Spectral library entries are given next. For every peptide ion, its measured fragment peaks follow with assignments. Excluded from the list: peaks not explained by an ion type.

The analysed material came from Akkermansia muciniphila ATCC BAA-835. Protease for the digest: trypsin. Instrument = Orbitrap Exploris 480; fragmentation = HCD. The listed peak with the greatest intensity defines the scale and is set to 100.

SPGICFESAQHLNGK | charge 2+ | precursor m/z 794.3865
110.071, 13 = H immonium
129.102, 35 = y1-H2O
147.113, 14 = y1
155.081, 12 = int. PG
157.097, 38 = a2
185.092, 29 = b2
204.135, 13 = y2
242.114, 100 = b3
318.177, 32 = y3
327.203, 68 = a4
355.198, 30 = b4
371.176, 11 = int. PGIC
431.263, 18 = y4
458.207, 21 = b5
568.321, 28 = y5
702.339, 13 = y13++
750.868, 22 = y14++
751.368, 35 = y14++ isotope
767.417, 16 = y7
785.877, 25 = precursor-NH3++
854.450, 36 = y8
983.490, 29 = y9
1130.555, 42 = y10
1216.543, 21 = y11-NH3
1233.569, 87 = y11
1403.682, 20 = y13
Certainty: 99%

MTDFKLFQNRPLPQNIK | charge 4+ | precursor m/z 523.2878
104.053, 94 = M immonium
120.081, 36 = F immonium
129.102, 85 = y1-H2O
130.086, 13 = y1-NH3
147.113, 18 = y1
205.101, 20 = a2
217.082, 14 = int. TD
233.096, 10 = b2
260.198, 7 = y2
276.170, 17 = int. FK
340.162, 8 = int. PQN
374.245, 7 = y3
532.651, 23 = y13+++
581.675, 42 = y14+++
595.837, 6 = y10-NH3++
599.351, 20 = y5
604.349, 19 = y10++
620.017, 29 = y15+++
653.700, 76 = y16+++
669.376, 8 = y11-NH3++
677.884, 65 = y11++
725.918, 7 = y12-NH3++
734.425, 100 = y12++
798.473, 32 = y13++
809.485, 9 = y7
872.011, 13 = y14++
Certainty: 99%

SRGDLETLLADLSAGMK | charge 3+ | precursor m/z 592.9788
102.055, 9 = E immonium
129.102, 17 = y1-H2O
147.113, 5 = y1
157.134, 7 = int. LA-CO
185.129, 6 = int. LA
187.144, 5 = int. TL-CO
215.140, 7 = int. TL
335.175, 12 = y3
371.179, 14 = b7-H2O++
380.184, 9 = b7++
406.212, 15 = y4
416.188, 8 = b4
427.723, 12 = b8-H2O++
436.730, 5 = b8++
493.245, 22 = y5
529.273, 9 = b5
606.328, 25 = y6
658.316, 27 = b6
721.356, 54 = y7
731.374, 7 = a7
741.353, 42 = b7-H2O
759.363, 68 = b7
792.392, 100 = y8
844.455, 16 = a8
854.440, 9 = b8-H2O
872.448, 71 = b8
905.476, 48 = y9
1018.565, 5 = y10
1171.605, 6 = b11
Certainty: 99%